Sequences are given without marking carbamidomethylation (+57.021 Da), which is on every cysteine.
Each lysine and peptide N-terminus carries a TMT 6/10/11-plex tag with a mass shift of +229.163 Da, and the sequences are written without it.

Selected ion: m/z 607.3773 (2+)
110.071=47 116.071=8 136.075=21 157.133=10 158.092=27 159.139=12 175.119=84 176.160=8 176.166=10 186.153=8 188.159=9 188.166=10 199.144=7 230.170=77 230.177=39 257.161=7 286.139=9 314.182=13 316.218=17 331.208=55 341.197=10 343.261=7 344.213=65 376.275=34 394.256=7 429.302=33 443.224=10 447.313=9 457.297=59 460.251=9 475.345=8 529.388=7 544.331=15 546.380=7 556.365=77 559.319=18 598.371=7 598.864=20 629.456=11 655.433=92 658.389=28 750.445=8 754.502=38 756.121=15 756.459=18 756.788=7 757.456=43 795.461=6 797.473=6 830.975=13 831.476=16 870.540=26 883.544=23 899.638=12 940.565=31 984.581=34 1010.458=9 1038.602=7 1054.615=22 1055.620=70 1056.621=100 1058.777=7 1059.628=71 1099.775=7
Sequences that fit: {"NIVVVEGVR": "confident, 99%"}
Mods: only the fixed ones | Theoretical neutral mass: 1212.7393 Da | Mass error: +0.6 ppm | Bond coverage: 8 of 8 | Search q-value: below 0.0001 | Neutral mass: 1212.740 Da
Peak annotations:
y1-NH3: 158.092
y1: 175.119
internal VV: 199.144
tag ion: 230.170
y2-NH3: 257.161
internal VEG: 286.139
y3-NH3: 314.182
a1: 316.218
y3: 331.208
b1: 344.213
a2: 429.302
y4-NH3: 443.224
b2: 457.297
y4: 460.251
b3: 556.365
y5: 559.319
precursor-H2O++: 598.371
precursor-NH3++: 598.864
b4: 655.433
y6: 658.389
b5: 754.502
y7: 757.456
y8: 870.540
b6: 883.544
b7: 940.565

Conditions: Sampled organism(s): Mus musculus. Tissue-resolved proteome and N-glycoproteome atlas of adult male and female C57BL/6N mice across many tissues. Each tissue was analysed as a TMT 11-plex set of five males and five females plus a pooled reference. Experimental condition: strain: C57BL/6N; sex: male and female mixed in TMT set. Protease used: trypsin. Run on Orbitrap Exploris 240, fragmented with HCD.